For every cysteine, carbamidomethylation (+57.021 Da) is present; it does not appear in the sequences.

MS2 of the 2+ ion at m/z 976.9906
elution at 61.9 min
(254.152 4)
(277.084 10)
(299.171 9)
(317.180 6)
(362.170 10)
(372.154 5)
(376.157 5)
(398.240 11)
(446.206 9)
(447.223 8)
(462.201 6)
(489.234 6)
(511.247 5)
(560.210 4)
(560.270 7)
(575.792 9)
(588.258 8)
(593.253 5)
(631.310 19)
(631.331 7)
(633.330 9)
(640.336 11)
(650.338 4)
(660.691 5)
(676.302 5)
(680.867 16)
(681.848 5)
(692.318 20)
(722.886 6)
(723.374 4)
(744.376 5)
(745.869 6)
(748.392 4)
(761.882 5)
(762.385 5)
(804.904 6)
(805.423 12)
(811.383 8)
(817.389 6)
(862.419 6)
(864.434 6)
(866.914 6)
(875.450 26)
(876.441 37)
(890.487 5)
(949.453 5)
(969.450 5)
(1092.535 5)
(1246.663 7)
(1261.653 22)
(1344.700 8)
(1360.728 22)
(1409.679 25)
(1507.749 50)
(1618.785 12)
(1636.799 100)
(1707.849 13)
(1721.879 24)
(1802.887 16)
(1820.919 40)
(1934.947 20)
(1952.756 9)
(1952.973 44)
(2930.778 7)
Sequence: NIAVNQLHNSGIVM[Oxidation]EIAN (firm, 99%)
PTMs: oxidation on M14
Chemical formula: C82H137N25O28S
Theoretical neutral mass: 1951.9786 Da
Matched intensity: 59%
Source protein: Zona pellucida sperm-binding protein 2 (ZP2, Q9BH10)
Residues: 288-305
Precursor neutral mass: 1951.967 Da
Termini: one end was not made by the enzyme
Order taken from the database: N1-A3, N5-Q6, L7-H8
Annotated peaks: M[Oxidation]E internal (277.084), b3 (299.171), y3 (317.180), b4 (398.240), IVM[Oxidation]E internal (489.234), y5 (593.253), b12²⁺ (631.331), b6 (640.336), b13²⁺ (680.867), y6 (692.318), b14-NH3²⁺ (745.869), y7 (805.423), y8 (862.419), b16-NH3²⁺ (866.914), b16²⁺ (875.450), b8 (890.487), y9 (949.453), b12 (1261.653), b13 (1360.728), b14 (1507.749), b15-H2O (1618.785), b15 (1636.799), y16-H2O (1707.849), b17-H2O (1802.887), b17 (1820.919), prec (1952.973)

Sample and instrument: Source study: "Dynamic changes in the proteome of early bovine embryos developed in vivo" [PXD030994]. The sample was obtained from Bos taurus. The study follows proteome changes across preimplantation development of bovine embryos produced in vivo in superovulated, inseminated donor cows. Pools of embryos at successive stages (8-12 cell, morula, compact morula, blastocyst in these runs) were compared by label-free spectral counting, with pairwise comparisons between consecutive stages. The digest was prepared with trypsin. Instrument used: timsTOF Pro.